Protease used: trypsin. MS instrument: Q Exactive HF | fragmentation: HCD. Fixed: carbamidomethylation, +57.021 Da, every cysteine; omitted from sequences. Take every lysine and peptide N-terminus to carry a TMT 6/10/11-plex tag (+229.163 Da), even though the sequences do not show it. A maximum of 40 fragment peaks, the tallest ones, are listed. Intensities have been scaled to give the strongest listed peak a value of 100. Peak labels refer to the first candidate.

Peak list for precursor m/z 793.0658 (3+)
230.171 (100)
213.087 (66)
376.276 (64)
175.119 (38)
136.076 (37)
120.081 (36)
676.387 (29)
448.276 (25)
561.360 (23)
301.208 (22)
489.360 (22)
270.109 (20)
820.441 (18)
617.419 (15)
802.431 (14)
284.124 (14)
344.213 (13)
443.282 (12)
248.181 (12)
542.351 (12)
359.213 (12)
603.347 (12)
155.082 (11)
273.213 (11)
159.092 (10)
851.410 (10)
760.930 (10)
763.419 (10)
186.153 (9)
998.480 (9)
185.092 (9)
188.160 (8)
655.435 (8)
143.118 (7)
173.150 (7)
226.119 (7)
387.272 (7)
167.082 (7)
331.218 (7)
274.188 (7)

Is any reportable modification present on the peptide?
No, nothing to report.

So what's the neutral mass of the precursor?
2376.176 Da, the result of (m/z minus 1.00728) times 3.

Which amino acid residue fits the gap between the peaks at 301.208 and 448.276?
The spacing of 147.068 matches phenylalanine (F), whose residue mass is 147.068.

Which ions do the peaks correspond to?
y1+ +R (175.119); y2+ +V (274.188); y3+ +I (387.272); y5+ +SE (603.347); b1+ +A (301.208); b2+ +F (448.276); b3+ +L (561.360); b4+ +D (676.387); b5+ +S (763.419); b6+ +G (820.441); b6-H2O+ (802.431); a1+ (273.213); int. GPD (270.109); int. PDA (284.124); immonium F (120.081); tag ion (230.171)

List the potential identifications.
AFLDSGPDAVAGDDDVSEIVR
Confidence in the match: very high